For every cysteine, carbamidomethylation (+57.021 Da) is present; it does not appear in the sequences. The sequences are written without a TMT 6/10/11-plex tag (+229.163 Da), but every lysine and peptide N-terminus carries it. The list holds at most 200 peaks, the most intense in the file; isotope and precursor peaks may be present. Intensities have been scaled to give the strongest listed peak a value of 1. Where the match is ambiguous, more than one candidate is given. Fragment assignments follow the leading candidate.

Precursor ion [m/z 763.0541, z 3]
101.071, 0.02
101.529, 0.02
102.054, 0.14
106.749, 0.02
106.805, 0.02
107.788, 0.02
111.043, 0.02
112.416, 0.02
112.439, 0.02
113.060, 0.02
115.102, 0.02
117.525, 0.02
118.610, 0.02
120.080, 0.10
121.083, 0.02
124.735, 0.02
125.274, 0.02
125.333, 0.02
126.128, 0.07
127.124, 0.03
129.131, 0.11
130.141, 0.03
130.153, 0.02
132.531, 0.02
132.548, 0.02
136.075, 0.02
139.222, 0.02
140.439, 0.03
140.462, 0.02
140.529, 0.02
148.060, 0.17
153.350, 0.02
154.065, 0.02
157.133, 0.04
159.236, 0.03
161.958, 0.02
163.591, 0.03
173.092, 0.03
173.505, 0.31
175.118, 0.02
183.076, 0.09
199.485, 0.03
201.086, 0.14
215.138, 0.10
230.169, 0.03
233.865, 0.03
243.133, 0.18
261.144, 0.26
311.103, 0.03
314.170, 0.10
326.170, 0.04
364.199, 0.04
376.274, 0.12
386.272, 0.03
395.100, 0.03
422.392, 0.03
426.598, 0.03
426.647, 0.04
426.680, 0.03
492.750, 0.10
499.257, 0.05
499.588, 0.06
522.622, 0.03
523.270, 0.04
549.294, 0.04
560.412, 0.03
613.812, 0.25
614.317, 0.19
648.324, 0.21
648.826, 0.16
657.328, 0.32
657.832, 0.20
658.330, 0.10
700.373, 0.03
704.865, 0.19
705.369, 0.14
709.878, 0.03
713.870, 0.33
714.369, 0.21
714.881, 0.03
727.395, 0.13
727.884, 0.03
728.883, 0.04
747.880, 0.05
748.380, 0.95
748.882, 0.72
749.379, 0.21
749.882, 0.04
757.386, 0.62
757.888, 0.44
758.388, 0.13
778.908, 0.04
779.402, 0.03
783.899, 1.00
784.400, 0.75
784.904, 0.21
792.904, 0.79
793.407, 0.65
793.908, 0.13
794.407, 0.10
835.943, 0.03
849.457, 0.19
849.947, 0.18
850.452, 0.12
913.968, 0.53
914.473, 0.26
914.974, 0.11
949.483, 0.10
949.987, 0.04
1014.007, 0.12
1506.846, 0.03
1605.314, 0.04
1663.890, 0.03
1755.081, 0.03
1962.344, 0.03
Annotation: 101.071 (imm. Q) | 102.054 (imm. E) | 126.128 (tag reporter) | 127.124 (tag reporter) | 129.131 (tag reporter) | 130.141 (tag reporter) | 148.060 (y1) | 173.092 (internal EA-CO) | 183.076 (internal EA-H2O) | 201.086 (internal EA) | 230.169 (cleaved tag) | 243.133 (y2-H2O) | 261.144 (y2) | 314.170 (internal AIE) | 364.199 (b4²⁺) | 386.272 (b1) | 492.750 (b6²⁺) | 549.294 (b7²⁺) | 613.812 (b8²⁺) | 614.317 (b8²⁺ isotope) | 648.324 (b9-H2O²⁺) | 648.826 (b9-H2O²⁺ isotope) | 657.328 (b9²⁺) | 657.832 (b9²⁺ isotope) | 658.330 (b9²⁺ 2nd isotope) | 704.865 (b10-H2O²⁺) | 705.369 (b10-H2O²⁺ isotope) | 713.870 (b10²⁺) | 714.369 (b10²⁺ isotope) | 727.395 (b4) | 748.380 (b11-H2O²⁺) | 748.882 (b11-H2O²⁺ isotope) | 749.379 (b11-H2O²⁺ 2nd isotope) | 749.882 (b11-H2O²⁺ 3rd isotope) | 757.386 (b11²⁺) | 757.888 (b11²⁺ isotope) | 758.388 (b11²⁺ 2nd isotope) | 783.899 (b12-H2O²⁺) | 784.400 (b12-H2O²⁺ isotope) | 784.904 (b12-H2O²⁺ 2nd isotope) | 792.904 (b12²⁺) | 793.407 (b12²⁺ isotope) | 793.908 (b12²⁺ 2nd isotope) | 794.407 (b12²⁺ 3rd isotope) | 913.968 (b14²⁺) | 914.473 (b14²⁺ isotope) | 914.974 (b14²⁺ 2nd isotope) | 949.483 (b15²⁺) | 949.987 (b15²⁺ isotope) | 1014.007 (b16²⁺)
Best hit: RPEDQELESLSAIEAELE [99%]
Mods: only the fixed ones | Theoretical neutral mass: 2286.1430 Da | Share of listed intensity explained: 81% | Cleavages seen: 13 of 17 | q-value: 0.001 | Protein match: Chromogranin-A (CHGA, P10645) | Stretches of unproven order: P2-D4, Q5-E6, I13-E14

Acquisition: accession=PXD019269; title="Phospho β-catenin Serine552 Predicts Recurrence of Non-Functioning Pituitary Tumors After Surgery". The sample was obtained from Homo sapiens. Phosphoproteomic comparison of non-functioning pituitary neuroendocrine tumours grouped as non-invasive/non-recurrent, invasive and recurrent, aiming to find phosphorylation markers of recurrence after surgery. Tumour lysates were pooled per subgroup, TMT 4-plex labelled, combined, fractionated into 12 fractions and each fraction run in duplicate. Sample details: material: pituitary tumour tissue; clinical group: non-functioning pituitary tumour; extract: TiO2 phosphopeptide enrichment; tmt channels: non-invasive/non-recurrent (126), invasive (127, 129), recurrent (130); fraction: bRPLC fraction 2. Enzyme: trypsin. The spectra come from LTQ Orbitrap, and fragmentation was by HCD.